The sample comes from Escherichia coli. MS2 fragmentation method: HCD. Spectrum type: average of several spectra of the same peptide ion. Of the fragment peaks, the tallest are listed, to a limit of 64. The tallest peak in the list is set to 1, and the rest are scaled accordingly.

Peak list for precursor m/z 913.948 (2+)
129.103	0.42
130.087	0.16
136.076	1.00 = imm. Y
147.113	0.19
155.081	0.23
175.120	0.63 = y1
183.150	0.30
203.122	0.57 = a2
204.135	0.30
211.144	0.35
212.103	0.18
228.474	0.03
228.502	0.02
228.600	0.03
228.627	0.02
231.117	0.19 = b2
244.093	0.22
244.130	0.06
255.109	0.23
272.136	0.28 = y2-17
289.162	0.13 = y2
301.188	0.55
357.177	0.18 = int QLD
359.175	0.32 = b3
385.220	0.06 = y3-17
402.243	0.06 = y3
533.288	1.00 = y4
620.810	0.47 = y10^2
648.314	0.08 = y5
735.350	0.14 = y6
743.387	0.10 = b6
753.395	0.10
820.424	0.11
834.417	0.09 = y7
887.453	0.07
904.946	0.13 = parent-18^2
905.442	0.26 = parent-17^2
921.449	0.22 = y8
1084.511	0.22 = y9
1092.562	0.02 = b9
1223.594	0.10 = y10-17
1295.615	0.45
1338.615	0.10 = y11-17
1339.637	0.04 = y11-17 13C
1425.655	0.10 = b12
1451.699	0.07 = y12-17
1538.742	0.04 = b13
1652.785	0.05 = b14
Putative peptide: MVQLDRYSVSDMINR
Confidence in the match: confident, 99%
Modified residues: none
Monoisotopic mass: 1825.8815 Da
Intensity explained: 62%
Bond coverage: 12 of 14
Source protein: ATP-dependent 6-phosphofructokinase isozyme 1 (pfkA, P0A796)
Position in protein: 50-64
Taxon: Escherichia coli